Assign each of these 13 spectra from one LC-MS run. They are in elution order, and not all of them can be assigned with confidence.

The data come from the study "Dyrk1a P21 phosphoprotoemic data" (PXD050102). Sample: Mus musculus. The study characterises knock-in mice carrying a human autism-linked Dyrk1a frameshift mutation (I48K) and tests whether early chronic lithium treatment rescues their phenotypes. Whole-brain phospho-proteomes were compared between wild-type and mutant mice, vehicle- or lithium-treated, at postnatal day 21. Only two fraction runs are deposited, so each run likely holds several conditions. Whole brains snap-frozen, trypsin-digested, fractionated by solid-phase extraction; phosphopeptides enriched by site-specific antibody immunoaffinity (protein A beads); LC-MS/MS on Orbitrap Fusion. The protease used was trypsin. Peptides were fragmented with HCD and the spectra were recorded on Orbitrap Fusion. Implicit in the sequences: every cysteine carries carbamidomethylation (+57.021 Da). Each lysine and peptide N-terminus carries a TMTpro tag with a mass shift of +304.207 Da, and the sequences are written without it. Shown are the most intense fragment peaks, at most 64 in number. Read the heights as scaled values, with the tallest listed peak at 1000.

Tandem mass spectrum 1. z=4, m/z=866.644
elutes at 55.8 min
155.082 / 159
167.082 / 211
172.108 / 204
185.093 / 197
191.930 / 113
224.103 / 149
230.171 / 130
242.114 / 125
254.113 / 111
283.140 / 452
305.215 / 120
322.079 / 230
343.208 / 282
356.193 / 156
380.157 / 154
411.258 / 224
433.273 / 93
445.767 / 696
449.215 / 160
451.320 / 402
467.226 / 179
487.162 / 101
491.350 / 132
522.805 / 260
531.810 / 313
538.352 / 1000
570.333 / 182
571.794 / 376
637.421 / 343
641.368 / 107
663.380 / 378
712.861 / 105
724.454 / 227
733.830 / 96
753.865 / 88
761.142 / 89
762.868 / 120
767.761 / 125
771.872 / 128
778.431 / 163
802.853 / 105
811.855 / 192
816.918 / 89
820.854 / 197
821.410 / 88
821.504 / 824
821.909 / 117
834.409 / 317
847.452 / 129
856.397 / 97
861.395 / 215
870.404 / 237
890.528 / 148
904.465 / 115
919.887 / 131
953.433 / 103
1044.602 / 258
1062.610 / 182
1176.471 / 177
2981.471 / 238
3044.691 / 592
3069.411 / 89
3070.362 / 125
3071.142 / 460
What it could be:
  GAHAHS[+79.9663]GPTSAGSSSVPS[+79.9663]PGQPGS[+79.9663]PSVSK, very weak
  GAHAHSGPTSAGSSS[+79.9663]VPS[+79.9663]PGQPGS[+79.9663]PSVSK, very weak
  GAHAHSGPTSAGSS[+79.9663]SVPS[+79.9663]PGQPGS[+79.9663]PSVSK, very weak
  GAHAHSGPTS[+79.9663]AGSSSVPS[+79.9663]PGQPGS[+79.9663]PSVSK, very weak
These differ only in where the modification sits.
Measured neutral mass: 3462.547 Da
Fragment assignments under the best match:
  451.320 y1
  538.352 y2
  637.421 y3
  724.454 y4
  821.504 y5
  411.258 y5^2
  571.794 y8^2
  712.861 y11^2
  433.273 b2
  570.333 b3
  641.368 b4
  778.431 b5
  890.528 y6-H3PO4
  445.767 y6-H3PO4^2
  1044.602 y8-H3PO4
  522.805 y8-H3PO4^2
  847.452 b6-H3PO4
  904.465 b7-H3PO4
  155.082 int. GP
  167.082 int. PS-H2O
  185.093 int. PS
  283.140 int. PGQ
  322.079 int. S[+79.9663]GP
  305.215 tag ion

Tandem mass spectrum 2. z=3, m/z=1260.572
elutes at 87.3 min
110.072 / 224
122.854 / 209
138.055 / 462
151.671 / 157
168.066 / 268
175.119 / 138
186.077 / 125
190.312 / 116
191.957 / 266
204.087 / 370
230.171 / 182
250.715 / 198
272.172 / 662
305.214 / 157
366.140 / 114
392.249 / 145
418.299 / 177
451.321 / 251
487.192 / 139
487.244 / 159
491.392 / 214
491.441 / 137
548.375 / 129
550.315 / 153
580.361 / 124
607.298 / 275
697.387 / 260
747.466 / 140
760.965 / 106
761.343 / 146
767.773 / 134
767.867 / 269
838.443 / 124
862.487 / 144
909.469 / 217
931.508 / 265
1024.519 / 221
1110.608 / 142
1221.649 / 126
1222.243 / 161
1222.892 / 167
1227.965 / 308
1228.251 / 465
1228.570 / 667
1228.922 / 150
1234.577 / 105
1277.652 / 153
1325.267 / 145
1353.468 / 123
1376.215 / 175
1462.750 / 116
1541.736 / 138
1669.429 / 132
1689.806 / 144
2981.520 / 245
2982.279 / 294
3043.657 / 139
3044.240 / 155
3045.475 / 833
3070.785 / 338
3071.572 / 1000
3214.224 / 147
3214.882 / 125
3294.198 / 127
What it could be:
  SASFPDVDTTSNYHAQDYGSALSLQDHES[+79.9663]PR, strong
From protein: Sorbin and SH3 domain-containing protein 2 (Sorbs2, Q3UTJ2)
Species: Mus musculus
Measured neutral mass: 3778.694 Da
Fragment assignments:
  175.119 y1
  272.172 y2
  392.249 b1
  550.315 b3
  697.387 b4
  909.469 b6
  1689.806 b13
  607.298 y5-H3PO4
  1541.736 y14-H3PO4
  110.072 imm(H)
  305.214 tag ion

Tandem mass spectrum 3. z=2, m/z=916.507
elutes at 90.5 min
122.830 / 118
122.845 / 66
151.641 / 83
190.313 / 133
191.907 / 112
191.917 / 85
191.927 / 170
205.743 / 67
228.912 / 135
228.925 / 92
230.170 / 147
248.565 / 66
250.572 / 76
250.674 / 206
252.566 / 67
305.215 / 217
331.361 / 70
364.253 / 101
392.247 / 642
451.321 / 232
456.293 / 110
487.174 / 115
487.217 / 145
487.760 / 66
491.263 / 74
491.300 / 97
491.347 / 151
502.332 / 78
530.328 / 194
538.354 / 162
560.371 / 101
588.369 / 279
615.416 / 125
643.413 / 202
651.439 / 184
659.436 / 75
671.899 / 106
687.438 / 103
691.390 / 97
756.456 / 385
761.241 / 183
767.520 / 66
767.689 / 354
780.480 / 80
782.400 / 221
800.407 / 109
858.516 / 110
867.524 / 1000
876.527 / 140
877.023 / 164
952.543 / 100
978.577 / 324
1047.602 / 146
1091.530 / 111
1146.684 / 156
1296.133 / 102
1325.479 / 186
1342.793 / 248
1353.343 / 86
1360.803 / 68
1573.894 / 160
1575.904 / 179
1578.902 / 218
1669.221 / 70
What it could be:
  SPVVS[+79.9663]PTELSK, very strong
From protein: SH3 and multiple ankyrin repeat domains protein 2 (Shank2, Q80Z38)
Species: Mus musculus
Measured neutral mass: 1830.999 Da
Fragment assignments:
  451.321 y1
  538.354 y2
  651.439 y3
  780.480 y4
  978.577 y6
  392.247 b1
  588.369 b3
  687.438 b4
  1047.602 y7-H3PO4
  1342.793 y10-H3PO4
  671.899 y10-H3PO4^2
  756.456 b5-H3PO4
  364.253 a1
  560.371 a3
  867.524 prec-H3PO4^2
  305.215 tag ion

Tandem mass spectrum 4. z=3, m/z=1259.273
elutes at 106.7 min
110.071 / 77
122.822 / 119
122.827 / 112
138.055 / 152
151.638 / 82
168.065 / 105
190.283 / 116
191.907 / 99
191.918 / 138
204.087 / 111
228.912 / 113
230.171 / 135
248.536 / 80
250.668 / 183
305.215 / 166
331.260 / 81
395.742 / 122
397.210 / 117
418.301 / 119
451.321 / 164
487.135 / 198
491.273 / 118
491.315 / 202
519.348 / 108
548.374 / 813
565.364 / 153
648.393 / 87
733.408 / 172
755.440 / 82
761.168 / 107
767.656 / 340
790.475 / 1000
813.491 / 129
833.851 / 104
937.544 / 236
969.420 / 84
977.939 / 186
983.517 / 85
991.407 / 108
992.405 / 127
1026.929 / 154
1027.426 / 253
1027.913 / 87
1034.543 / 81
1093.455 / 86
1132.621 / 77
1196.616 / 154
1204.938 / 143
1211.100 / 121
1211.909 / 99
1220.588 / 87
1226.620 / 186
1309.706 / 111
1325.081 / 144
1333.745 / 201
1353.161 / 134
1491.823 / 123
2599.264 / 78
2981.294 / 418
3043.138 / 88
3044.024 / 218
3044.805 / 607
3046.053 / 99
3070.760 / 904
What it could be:
  LTESM[+15.9949]TNVLEGDSMDQDVES[+79.9663]PVAIHQPK via the M+1 peak, moderate
  LTESM[+15.9949]TNVLEGDS[+79.9663]MDQDVESPVAIHQPK via the M+1 peak, very weak
These differ only in where the modification sits.
From protein: G protein-activated inward rectifier potassium channel 2 (Kcnj6, P48542)
Species: Mus musculus
Measured neutral mass: 3774.797 Da (M+1 peak)
Fragment assignments under the best match:
  451.321 y1
  548.374 y2
  813.491 y4
  418.301 b1
  519.348 b2
  648.393 b3
  983.517 b6
  1196.616 b8
  1309.706 b9
  1132.621 b8-CH4SO
  110.071 imm(H)
  305.215 tag ion

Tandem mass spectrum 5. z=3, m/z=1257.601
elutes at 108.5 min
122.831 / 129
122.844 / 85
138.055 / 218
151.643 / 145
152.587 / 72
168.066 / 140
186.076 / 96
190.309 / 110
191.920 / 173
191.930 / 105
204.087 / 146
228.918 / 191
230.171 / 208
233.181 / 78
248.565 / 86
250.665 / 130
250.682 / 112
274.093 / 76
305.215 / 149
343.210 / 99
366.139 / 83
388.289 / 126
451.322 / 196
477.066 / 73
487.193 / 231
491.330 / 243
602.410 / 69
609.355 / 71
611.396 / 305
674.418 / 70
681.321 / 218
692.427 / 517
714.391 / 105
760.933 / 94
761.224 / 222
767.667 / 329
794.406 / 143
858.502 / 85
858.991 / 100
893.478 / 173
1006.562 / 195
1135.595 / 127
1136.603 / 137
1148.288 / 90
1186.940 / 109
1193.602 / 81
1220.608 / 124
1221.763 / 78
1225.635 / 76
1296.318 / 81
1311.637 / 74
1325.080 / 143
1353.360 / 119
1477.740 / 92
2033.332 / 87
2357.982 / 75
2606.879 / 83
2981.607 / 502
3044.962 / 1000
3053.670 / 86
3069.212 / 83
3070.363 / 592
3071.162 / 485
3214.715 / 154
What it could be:
  TCDIVIEGS[+79.9663]QS[+79.9663]PTS[+79.9663]PVCSSPKPGSK, very weak
  TCDIVIEGSQS[+79.9663]PTS[+79.9663]PVCSS[+79.9663]PKPGSK, very weak
  TCDIVIEGS[+79.9663]QS[+79.9663]PTSPVCSS[+79.9663]PKPGSK, very weak
  TCDIVIEGS[+79.9663]QSPTS[+79.9663]PVCSS[+79.9663]PKPGSK, very weak
These differ only in where the modification sits.
Measured neutral mass: 3769.781 Da
Fragment assignments under the best match:
  451.322 y1
  692.427 y4
  611.396 y6^2
  681.321 b3
  794.406 b4
  893.478 b5
  1006.562 b6
  1135.595 b7
  674.418 y4-H2O
  305.215 tag ion
  1136.603 b7 isotope

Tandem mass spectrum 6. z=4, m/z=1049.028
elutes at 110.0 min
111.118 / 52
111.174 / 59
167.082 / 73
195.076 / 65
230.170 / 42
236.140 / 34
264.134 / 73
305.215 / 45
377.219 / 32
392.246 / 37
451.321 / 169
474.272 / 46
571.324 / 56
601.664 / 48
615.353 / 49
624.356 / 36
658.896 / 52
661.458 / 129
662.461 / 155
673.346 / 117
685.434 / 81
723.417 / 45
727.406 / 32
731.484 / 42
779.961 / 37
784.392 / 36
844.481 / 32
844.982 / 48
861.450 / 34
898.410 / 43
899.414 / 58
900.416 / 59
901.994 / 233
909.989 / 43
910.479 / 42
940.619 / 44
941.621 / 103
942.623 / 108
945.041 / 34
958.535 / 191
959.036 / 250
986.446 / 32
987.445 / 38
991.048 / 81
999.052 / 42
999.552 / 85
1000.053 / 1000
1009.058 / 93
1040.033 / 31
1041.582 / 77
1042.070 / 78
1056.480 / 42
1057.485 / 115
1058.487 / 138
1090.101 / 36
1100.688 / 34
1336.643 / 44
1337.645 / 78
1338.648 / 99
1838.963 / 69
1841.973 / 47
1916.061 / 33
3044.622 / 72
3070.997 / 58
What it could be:
  VKEVHDELEDLPS[+79.9663]PPPPLS[+79.9663]PPPTTS[+79.9663]PHK, moderate
  VKEVHDELEDLPS[+79.9663]PPPPLS[+79.9663]PPPTT[+79.9663]SPHK, very weak
  VKEVHDELEDLPS[+79.9663]PPPPLS[+79.9663]PPPT[+79.9663]TSPHK, very weak
These differ only in where the modification sits.
From protein: Gephyrin (Gphn, Q8BUV3)
Species: Mus musculus
Measured neutral mass: 4192.083 Da
Fragment assignments under the best match:
  451.321 y1
  685.434 y3
  673.346 y9^2
  658.896 b6^2
  723.417 b7^2
  779.961 b8^2
  844.481 b9^2
  901.994 b10^2
  601.664 b10^3
  1916.061 b11
  958.535 b11^2
  624.356 y9-H3PO4^2
  861.450 y13-H3PO4^2
  1041.582 b13-H3PO4^2
  1090.101 b14-H3PO4^2
  305.215 tag ion
  844.982 b9^2 isotope
  959.036 b11^2 isotope

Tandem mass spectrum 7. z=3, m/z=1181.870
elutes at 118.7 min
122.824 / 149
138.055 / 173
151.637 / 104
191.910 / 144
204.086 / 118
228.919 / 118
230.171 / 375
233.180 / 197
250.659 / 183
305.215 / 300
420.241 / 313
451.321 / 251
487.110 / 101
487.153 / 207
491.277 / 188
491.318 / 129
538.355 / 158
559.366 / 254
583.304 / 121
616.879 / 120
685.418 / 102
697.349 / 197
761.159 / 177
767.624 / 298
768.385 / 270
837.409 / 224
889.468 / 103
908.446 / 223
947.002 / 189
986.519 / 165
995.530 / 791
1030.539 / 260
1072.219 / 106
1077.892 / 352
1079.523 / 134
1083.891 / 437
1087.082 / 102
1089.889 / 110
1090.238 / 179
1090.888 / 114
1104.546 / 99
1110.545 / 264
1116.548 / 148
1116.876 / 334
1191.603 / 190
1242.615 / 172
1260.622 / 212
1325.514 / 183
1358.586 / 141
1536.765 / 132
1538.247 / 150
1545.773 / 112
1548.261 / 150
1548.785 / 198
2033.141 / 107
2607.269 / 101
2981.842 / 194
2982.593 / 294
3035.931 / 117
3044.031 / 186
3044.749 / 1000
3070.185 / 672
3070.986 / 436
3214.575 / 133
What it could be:
  DYNAS[+79.9663]AS[+79.9663]TIS[+79.9663]PPSSMEEDKFSK, weak
  DYNAS[+79.9663]AST[+79.9663]IS[+79.9663]PPSSMEEDKFSK, very weak
  DYNASAS[+79.9663]T[+79.9663]IS[+79.9663]PPSSMEEDKFSK, very weak
  DYNAS[+79.9663]AS[+79.9663]T[+79.9663]ISPPSSMEEDKFSK, very weak
These differ only in where the modification sits.
From protein: Microtubule-associated protein 1B (Map1b, P14873)
Species: Mus musculus
Measured neutral mass: 3542.588 Da
Fragment assignments under the best match:
  451.321 y1
  538.355 y2
  685.418 y3
  559.366 y4^2
  616.879 y5^2
  947.002 y11^2
  995.530 y12^2
  420.241 b1
  583.304 b2
  697.349 b3
  768.385 b4
  889.468 y10-H2O^2
  986.519 y12-H2O^2
  837.409 b5-H3PO4
  908.446 b6-H3PO4
  305.215 tag ion

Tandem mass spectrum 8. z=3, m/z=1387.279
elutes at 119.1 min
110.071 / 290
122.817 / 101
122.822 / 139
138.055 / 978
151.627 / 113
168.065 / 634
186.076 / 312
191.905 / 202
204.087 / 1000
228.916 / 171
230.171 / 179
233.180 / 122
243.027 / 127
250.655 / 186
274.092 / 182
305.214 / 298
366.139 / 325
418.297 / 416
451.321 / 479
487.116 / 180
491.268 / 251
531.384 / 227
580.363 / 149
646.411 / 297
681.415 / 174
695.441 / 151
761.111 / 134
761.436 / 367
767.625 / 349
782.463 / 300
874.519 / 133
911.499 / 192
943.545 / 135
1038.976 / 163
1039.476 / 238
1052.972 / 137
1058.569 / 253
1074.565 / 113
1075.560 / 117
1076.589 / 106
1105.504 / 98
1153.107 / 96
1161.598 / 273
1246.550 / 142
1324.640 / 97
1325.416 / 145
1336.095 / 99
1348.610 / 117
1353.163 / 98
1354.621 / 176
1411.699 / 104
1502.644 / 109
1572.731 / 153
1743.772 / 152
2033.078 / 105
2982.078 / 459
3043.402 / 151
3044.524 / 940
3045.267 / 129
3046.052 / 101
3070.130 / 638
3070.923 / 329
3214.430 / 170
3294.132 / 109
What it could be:
  LLDDIS[+79.9663]N[+0.9840]GYDDTEDGGHTLGDCSYSYETTEK, strong
From protein: Microtubule-associated protein 1B (Map1b, P14873)
Species: Mus musculus
Measured neutral mass: 4158.815 Da
Fragment assignments:
  451.321 y1
  580.363 y2
  681.415 y3
  782.463 y4
  911.499 y5
  1074.565 y6
  1161.598 y7
  1324.640 y8
  1411.699 y9
  1743.772 y12
  1502.644 y24^2
  418.297 b1
  531.384 b2
  646.411 b3
  761.436 b4
  874.519 b5
  1038.976 y15-H2O^2
  1039.476 y15-NH3^2
  943.545 b6-H3PO4
  1058.569 b7-H3PO4
  1052.972 b17-H3PO4^2
  1354.621 prec-H3PO4^3
  110.071 imm(H)
  305.214 tag ion
  1075.560 y6 isotope

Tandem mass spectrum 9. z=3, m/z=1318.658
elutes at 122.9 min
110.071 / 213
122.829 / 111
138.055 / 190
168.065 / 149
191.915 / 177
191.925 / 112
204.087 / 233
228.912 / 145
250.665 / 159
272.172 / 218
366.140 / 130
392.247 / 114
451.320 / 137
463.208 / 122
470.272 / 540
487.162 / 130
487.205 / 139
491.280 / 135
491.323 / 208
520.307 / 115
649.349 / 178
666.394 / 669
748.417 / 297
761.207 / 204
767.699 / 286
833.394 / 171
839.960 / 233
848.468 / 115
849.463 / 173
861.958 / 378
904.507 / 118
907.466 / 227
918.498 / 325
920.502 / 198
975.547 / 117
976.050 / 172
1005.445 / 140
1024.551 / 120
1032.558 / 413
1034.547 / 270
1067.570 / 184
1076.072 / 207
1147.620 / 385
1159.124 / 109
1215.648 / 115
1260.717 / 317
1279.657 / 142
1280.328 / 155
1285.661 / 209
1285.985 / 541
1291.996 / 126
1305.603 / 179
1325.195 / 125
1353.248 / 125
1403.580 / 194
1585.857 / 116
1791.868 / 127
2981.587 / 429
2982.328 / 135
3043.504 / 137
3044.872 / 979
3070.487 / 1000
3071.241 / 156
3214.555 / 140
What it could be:
  SQEVTAGGILGPGNHLLDSPSLTPGEDGDS[+79.9663]PVPTPR via the M+2 peak, very strong
From protein: Chromodomain-helicase-DNA-binding protein 8 (Chd8, Q09XV5)
Species: Mus musculus
Measured neutral mass: 3952.952 Da (M+2 peak)
Fragment assignments:
  272.172 y2
  470.272 y4
  666.394 y6
  833.394 y7
  1005.445 y9
  1403.580 y13
  392.247 b1
  520.307 b2
  649.349 b3
  748.417 b4
  849.463 b5
  920.502 b6
  1034.547 b8
  1147.620 b9
  1260.717 b10
  1585.857 b14
  861.958 b15^2
  918.498 b16^2
  1032.558 b18^2
  1076.072 b19^2
  907.466 y9-H3PO4
  1305.603 y13-H3PO4
  1067.570 b19-NH3^2
  1215.648 b22-H2O^2
  110.071 imm(H)

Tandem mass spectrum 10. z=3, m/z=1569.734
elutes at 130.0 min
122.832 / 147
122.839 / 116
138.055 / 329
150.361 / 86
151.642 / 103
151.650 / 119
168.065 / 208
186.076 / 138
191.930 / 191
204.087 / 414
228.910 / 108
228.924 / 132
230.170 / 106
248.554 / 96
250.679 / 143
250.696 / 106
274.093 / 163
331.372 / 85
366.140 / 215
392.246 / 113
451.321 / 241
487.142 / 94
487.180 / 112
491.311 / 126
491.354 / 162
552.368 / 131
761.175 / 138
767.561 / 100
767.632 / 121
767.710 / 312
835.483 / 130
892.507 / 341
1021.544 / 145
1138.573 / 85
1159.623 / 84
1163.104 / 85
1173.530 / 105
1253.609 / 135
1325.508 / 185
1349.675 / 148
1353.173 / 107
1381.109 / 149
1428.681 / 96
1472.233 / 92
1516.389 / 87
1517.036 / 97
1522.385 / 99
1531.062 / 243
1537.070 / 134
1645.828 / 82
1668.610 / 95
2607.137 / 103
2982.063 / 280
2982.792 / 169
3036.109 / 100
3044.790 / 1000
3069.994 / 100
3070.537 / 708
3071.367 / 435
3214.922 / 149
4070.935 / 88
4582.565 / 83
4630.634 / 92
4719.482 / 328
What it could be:
  SLNFQEDDDTSRETFASDTNEALAS[+79.9663]LDEAQEGPGETK via the M+1 peak, very weak
  SLNFQEDDDT[+79.9663]SRETFASDTN[+0.9840]EALASLDEAQEGPGETK, very weak
  SLNFQEDDDTSRETFAS[+79.9663]DTNEALASLDEAQEGPGETK via the M+1 peak, very weak
  SLNFQEDDDTSRETFASDT[+79.9663]NEALASLDEAQEGPGETK via the M+1 peak, very weak
Measured neutral mass: 4706.180 Da (M+1 peak)
Fragment assignments under the best match:
  451.321 y1
  552.368 y2
  835.483 y5
  892.507 y6
  1021.544 y7
  1349.675 y10
  392.246 b1
  1138.573 b7
  1253.609 b8
  1173.530 b18-NH3^2
  1381.109 b22-NH3^2

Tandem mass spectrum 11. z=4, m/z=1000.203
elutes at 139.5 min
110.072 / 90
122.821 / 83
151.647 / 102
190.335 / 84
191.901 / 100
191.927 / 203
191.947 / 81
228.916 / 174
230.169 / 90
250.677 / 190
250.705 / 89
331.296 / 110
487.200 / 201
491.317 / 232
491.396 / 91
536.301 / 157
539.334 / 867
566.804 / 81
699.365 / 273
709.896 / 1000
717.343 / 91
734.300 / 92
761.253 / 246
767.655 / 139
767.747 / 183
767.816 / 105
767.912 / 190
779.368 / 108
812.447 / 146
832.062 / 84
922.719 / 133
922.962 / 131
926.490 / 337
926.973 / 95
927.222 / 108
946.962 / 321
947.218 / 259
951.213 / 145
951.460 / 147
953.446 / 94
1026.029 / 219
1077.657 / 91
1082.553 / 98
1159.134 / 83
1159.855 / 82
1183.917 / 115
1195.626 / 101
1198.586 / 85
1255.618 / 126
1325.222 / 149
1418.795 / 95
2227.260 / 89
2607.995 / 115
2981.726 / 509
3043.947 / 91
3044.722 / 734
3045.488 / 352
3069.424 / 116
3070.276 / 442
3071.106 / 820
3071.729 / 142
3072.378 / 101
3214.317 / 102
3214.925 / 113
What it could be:
  SGSYLNSS[+79.9663]INS[+79.9663]AWS[+79.9663]EHSLDPEDIRDELK, very weak
  SGSYLNSS[+79.9663]INSAWS[+79.9663]EHS[+79.9663]LDPEDIRDELK, very weak
  SGSYLNSS[+79.9663]INS[+79.9663]AWSEHS[+79.9663]LDPEDIRDELK, very weak
  SGSYLNS[+79.9663]SINS[+79.9663]AWS[+79.9663]EHSLDPEDIRDELK, very weak
These differ only in where the modification sits.
Measured neutral mass: 3996.783 Da
Fragment assignments under the best match:
  1077.657 y6
  539.334 y6^2
  1418.795 y9
  709.896 y9^2
  536.301 b3
  699.365 b4
  812.447 b5
  926.490 b6
  1082.553 b8-H3PO4
  1195.626 b9-H3PO4
  110.072 imm(H)

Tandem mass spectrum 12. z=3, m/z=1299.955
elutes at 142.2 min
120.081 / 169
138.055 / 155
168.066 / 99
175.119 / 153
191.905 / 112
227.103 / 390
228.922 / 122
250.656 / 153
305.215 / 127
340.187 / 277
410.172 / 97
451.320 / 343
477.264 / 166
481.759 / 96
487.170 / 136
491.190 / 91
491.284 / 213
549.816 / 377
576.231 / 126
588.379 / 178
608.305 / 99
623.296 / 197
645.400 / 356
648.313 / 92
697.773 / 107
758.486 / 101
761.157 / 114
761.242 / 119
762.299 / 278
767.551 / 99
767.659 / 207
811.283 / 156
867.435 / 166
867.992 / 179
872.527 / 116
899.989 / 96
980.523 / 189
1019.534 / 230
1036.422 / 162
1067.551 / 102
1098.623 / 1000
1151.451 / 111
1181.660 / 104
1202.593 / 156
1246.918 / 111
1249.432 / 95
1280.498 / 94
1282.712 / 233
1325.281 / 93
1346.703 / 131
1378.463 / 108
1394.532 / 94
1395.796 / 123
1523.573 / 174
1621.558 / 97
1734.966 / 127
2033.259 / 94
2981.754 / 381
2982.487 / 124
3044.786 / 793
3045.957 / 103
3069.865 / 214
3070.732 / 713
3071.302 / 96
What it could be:
  AESTSSISS[+79.9663]TNSLSAATTPTVENEQPSLVWFDR via the M+1 peak, very weak
  AESTSSISSTNS[+79.9663]LSAATTPTVENEQPSLVWFDR via the M+1 peak, very weak
  AESTSSISST[+79.9663]NSLSAATTPTVENEQPSLVWFDR via the M+1 peak, very weak
  AESTSSISSTNSLSAATT[+79.9663]PTVENEQPSLVWFDR via the M+1 peak, very weak
These differ only in where the modification sits.
Measured neutral mass: 3896.843 Da (M+1 peak)
Fragment assignments under the best match:
  175.119 y1
  623.296 y4
  1019.534 y8
  867.435 b6
  980.523 b7
  1067.551 b8
  120.081 imm(F)
  305.215 tag ion

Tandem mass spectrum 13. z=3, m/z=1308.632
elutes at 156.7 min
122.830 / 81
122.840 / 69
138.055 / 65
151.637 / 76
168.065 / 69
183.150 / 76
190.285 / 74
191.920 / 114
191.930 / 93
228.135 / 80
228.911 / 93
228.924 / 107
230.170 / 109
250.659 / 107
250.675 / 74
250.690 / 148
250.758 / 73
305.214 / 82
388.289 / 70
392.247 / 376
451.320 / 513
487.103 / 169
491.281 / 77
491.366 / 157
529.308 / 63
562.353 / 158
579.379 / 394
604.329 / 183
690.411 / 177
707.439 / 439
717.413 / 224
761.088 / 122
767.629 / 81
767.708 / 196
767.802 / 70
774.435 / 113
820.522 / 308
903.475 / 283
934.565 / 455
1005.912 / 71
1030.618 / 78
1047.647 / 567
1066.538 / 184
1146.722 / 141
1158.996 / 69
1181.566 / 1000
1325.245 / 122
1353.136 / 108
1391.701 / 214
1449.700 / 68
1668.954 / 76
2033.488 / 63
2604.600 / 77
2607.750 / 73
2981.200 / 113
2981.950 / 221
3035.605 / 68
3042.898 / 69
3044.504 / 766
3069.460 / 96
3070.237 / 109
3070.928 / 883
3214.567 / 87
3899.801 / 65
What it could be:
  SPDLGEYDPLTQADSDES[+79.9663]EDDLVLNLQQK via the M+1 peak, weak
  SPDLGEYDPLTQADS[+79.9663]DESEDDLVLNLQQK via the M+1 peak, weak
  SPDLGEYDPLT[+79.9663]QADSDESEDDLVLNLQQK via the M+1 peak, very weak
These differ only in where the modification sits.
From protein: Protein FAM234B (Fam234b, Q8BYI8)
Species: Mus musculus
Measured neutral mass: 3922.874 Da (M+1 peak)
Fragment assignments under the best match:
  451.320 y1
  579.379 y2
  707.439 y3
  820.522 y4
  934.565 y5
  1047.647 y6
  1146.722 y7
  392.247 b1
  604.329 b3
  717.413 b4
  774.435 b5
  903.475 b6
  1066.538 b7
  1181.566 b8
  1391.701 b10
  562.353 y2-NH3
  690.411 y3-NH3
  1030.618 y6-NH3
  228.135 int. LN
  305.214 tag ion